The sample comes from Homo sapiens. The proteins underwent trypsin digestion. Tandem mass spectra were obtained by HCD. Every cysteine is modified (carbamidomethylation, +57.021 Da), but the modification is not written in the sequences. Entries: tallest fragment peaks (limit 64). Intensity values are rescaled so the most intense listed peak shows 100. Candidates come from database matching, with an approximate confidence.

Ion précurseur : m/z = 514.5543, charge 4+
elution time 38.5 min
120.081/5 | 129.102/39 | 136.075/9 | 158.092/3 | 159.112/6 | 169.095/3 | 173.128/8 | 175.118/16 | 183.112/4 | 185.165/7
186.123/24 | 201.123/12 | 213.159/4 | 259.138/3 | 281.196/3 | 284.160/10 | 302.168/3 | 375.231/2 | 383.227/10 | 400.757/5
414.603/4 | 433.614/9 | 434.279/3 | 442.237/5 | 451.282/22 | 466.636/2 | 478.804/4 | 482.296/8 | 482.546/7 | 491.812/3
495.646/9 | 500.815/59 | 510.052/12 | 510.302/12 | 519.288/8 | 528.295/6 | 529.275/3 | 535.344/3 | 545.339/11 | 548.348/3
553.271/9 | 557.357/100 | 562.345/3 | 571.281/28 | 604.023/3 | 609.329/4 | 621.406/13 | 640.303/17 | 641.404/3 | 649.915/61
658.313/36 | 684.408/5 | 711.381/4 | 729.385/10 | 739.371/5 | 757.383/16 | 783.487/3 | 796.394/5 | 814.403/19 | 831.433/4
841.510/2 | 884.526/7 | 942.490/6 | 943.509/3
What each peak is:
y1 +R 175.118
y3 +VT 375.231
y5 +GI 545.339
y7^2+ +VR 400.757
y8^2+ +T 451.282
y9^2+ +V 500.815
y10^2+ +L 557.357
y11^2+ +K 621.406
y11^3+ 414.603
y12^2+ +G 649.915
y12^3+ 433.614
y13^3+ +V 466.636
y14^3+ +S 495.646
y18^4+ 482.296
b5 571.281
b6 +S 658.313
b7 +V 757.383
b8 +G 814.403
b9 +K 942.490
b10^2+ +L 528.295
y1-17 158.092
y2-17 259.138
y6-17 684.408
y7-17 783.487
y8-17 884.526
y9-18^2+ 491.812
y10-18^2+ 548.348
y12-17^2+ 641.404
b5-18 553.271
b6-18 640.303
b7-18 739.371
b8-18 796.394
b10-18^2+ 519.288
a2 201.123
a7 729.385
precursor-18^4+ 510.052
precursor-17^4+ 510.302
int(LV-28) 185.165
int(GK) 186.123
int(LV) 213.159
int(VRAD) 442.237
y18^4+ M+1 482.546
Putative IDs:
1. EVRADSVGKLVTVRGIVTR: 99%
Chemical formula: C88H159N29O27 | Monoisotopic mass: 2054.1960 Da | Source protein: DNA replication licensing factor MCM7 (MCM7, P33993) | Position in protein: 151-169 | Organism: Homo sapiens